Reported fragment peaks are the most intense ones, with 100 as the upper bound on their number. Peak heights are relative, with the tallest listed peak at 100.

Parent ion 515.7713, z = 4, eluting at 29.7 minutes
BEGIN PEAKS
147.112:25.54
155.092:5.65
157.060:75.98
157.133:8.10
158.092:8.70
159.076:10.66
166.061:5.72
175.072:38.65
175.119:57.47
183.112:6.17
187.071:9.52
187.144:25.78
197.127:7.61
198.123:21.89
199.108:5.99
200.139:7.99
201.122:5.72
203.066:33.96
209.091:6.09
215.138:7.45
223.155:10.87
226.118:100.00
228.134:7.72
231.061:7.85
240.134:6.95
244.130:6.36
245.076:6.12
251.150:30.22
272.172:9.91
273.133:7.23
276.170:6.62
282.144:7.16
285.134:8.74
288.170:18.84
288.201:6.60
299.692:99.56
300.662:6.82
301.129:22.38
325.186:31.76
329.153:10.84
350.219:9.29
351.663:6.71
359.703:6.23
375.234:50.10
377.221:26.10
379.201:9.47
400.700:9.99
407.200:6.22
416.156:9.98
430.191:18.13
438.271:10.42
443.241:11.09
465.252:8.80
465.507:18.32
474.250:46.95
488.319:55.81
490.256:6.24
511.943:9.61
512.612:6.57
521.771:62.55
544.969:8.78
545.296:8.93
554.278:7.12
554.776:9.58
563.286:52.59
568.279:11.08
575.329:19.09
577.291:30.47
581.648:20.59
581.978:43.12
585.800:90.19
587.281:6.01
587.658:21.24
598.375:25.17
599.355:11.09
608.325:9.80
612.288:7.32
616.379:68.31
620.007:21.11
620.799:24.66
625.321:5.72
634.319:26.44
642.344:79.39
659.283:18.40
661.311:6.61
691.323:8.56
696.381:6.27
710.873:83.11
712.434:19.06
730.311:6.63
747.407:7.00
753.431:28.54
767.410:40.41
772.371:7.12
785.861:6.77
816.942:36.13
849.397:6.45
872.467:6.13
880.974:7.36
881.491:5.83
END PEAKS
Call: SDPQVLHLQGGSQDGRLPR (confidence 99%)
PTMs: none | Calculated mass: 2059.0559 Da | Mass error: +0.1 ppm
Ion assignments: y1-NH3 at 158.092, a2 at 175.072, y1 at 175.119, b2 at 203.066, y2 at 272.172, y5++ at 299.692, internal-PQV at 325.186, internal-DGR at 329.153, internal-VLH at 350.219, internal-PQVL at 438.271, y17++++ at 465.252, y17++++ iso1 at 465.507, y13+++ at 474.250, y14+++ at 511.943, y10++ at 521.771, y15+++ at 544.969, internal-PQVLH at 575.329, y11-NH3++ at 577.291, y11++ at 585.800, y16+++ at 587.658, y5 at 598.375, y17+++ at 620.007, y12++ at 642.344, y6-NH3 at 696.381, y13++ at 710.873, y14++ at 767.410, y15++ at 816.942, b8-H2O at 872.467, y16++ at 880.974

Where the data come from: Species sampled: Homo sapiens. Recorded for this sample: clinical group: rheumatoid arthritis; material: CD4+ T cells; treatment: tocilizumab; time: 4 months; method: LC-MS/MS Q Exactive. Ion dissociation was performed by HCD.